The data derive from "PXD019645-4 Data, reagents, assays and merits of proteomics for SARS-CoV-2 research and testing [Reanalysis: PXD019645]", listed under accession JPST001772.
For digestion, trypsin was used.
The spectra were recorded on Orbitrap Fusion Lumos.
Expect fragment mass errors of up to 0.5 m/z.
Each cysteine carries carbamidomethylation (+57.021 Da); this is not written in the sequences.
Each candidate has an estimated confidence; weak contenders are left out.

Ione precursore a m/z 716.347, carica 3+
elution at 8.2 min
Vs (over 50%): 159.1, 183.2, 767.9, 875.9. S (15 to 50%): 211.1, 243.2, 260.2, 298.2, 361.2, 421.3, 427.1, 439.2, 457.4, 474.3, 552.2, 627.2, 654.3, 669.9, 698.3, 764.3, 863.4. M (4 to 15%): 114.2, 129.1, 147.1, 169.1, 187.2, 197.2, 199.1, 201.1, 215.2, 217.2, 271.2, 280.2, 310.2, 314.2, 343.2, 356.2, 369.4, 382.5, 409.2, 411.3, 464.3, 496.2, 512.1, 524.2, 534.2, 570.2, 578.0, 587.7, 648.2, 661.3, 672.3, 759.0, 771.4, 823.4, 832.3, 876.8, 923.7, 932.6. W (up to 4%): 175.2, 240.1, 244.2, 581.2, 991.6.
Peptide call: SVPLSEPVTMDKVHYCER [99%]
Modified residues: only the fixed ones
Calculated monoisotopic mass: 2146.0187 Da
Matched intensity: 41%
Residues whose order the peaks leave open: S1-V2, P7-V8, T9-D11, C16-E17
Labelled peaks:
ion	m/z
y12^2	767.9
y14^2	875.9
a2	159.1
y5	764.3
y4	627.2
y6	863.4
y10^2	669.9
y13-18^2	823.4
y15^2	932.6
b2-18	169.1
b2	187.2
y13^2	832.3
y12-18^2	759.0
y3	464.3
y4^2	314.2
y1	175.2
y7	991.6